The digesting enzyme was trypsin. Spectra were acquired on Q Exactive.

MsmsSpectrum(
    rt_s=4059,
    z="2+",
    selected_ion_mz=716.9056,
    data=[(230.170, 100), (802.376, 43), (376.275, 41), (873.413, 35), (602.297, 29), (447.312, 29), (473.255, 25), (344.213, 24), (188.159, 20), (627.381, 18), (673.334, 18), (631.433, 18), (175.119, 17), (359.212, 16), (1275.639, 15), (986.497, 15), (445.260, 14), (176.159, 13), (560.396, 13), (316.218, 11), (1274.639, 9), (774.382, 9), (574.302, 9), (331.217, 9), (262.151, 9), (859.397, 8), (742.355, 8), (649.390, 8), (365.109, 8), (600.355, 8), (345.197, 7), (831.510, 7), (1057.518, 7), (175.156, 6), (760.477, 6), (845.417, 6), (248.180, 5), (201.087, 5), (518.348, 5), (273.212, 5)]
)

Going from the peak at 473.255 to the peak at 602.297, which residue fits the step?
The match is glutamate (E): gap 129.042, residue mass 129.043.

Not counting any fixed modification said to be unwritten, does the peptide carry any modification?
Yes. To be listed: a TMT 6/10/11-plex tag on the N-terminus and a TMT 6/10/11-plex tag on K9.

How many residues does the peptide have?
The peptide is 9 residues long.

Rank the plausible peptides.
(+229.16)-NEEAEALAK(+229.16) (confidence 99%)

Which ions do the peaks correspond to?
230.170 -> cleaved tag, 802.376 -> b5, 376.275 -> y1, 873.413 -> b6, 602.297 -> b3, 447.312 -> y2, 473.255 -> b2, 344.213 -> b1, 673.334 -> b4, 631.433 -> y4, 986.497 -> b7, 445.260 -> a2, 560.396 -> y3, 316.218 -> y4++, 774.382 -> a5, 574.302 -> a3, 831.510 -> y6, 760.477 -> y5, 845.417 -> a6, 201.087 -> int(EA)

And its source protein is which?
Ras-related protein Rab-23 (RAB23, Q9ULC3), residues 133 to 141.